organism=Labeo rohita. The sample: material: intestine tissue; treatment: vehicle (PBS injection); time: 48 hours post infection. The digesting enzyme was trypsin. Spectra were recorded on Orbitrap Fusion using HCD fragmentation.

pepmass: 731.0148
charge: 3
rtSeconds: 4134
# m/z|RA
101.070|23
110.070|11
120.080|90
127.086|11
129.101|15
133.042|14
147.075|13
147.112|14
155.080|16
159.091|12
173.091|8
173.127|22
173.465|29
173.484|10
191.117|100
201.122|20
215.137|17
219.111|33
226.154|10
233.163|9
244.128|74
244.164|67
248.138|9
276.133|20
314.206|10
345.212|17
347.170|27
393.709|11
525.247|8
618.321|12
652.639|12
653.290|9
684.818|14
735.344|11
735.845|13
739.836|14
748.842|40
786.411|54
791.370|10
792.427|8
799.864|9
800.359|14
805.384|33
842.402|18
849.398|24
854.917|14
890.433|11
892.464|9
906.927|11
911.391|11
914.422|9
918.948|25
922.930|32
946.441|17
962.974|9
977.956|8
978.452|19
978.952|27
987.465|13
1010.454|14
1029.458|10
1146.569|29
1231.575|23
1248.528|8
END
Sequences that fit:
1) AFQFVETHGEVC(cam)PASWTPK - 99%
Error: +1.0 ppm
Matched intensity: 60%
Backbone bonds with an ion: 13 of 18
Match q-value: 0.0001
Measured neutral mass: 2190.023 Da
Peak assignments:
101.07  Imm-Q
110.07  Imm-H
120.08  Imm-F
129.10  y1-H2O
133.04  Imm-C(cam)
147.11  y1
159.09  Imm-W
191.12  a2
219.11  b2
226.15  y2-H2O
244.16  y2
248.14  int. FQ-CO
276.13  int. FQ
345.21  y3
347.17  b3
393.71  y7²⁺
618.32  y5
684.82  y12²⁺
735.34  y13²⁺
735.85  y13²⁺ 13C
786.41  y7
799.86  y14²⁺
800.36  y14²⁺ 13C
805.38  b7-H2O
849.40  y15²⁺
914.42  y16-NH3²⁺
922.93  y16²⁺
946.44  y8
977.96  y17-H2O²⁺
978.45  y17-NH3²⁺
978.95  y17-NH3²⁺ 13C
1231.58  y11